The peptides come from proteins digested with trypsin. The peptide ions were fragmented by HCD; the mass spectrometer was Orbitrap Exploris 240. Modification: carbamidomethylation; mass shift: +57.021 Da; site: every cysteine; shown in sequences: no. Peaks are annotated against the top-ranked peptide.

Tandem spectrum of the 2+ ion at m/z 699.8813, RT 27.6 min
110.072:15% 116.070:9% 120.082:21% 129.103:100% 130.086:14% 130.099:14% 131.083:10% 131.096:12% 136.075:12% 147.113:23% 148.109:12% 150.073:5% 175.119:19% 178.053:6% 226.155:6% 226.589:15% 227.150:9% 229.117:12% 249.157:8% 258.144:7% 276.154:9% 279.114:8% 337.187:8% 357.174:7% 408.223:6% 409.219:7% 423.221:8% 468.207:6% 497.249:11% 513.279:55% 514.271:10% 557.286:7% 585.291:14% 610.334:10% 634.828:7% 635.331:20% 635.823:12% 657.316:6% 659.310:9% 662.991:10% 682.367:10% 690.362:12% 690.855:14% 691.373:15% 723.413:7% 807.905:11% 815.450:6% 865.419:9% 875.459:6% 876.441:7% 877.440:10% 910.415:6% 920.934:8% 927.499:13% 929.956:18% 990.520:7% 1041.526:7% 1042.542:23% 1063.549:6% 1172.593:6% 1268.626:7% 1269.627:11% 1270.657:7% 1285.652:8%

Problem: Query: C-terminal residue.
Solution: The residue is arginine (R).

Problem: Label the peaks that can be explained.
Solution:
y1 +R: 175.119
y4 +NHA: 497.249
y5 +I: 610.334
y6 +L: 723.413
y8 +GF: 927.499
y9 +D: 1042.542
y11 +DK: 1285.652
b2 +ID: 229.117
y11-NH3: 1268.626
y11-NH3^2+: 634.828
b6-NH3: 659.310
parent-H2O^2+: 690.855
parent-NH3^2+: 691.373
Imm-H: 110.072
Imm-F: 120.082
y11-NH3 iso1: 1269.627

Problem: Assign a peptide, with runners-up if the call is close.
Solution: IDKDGFLINHAR
Confidence: 99%

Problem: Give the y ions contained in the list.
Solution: y1, y4, y5, y6, y8, y9 and y11.

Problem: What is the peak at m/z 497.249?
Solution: The m/z 497.249 peak is y4, meaning the last 4 residues (NHAR), charge 1+.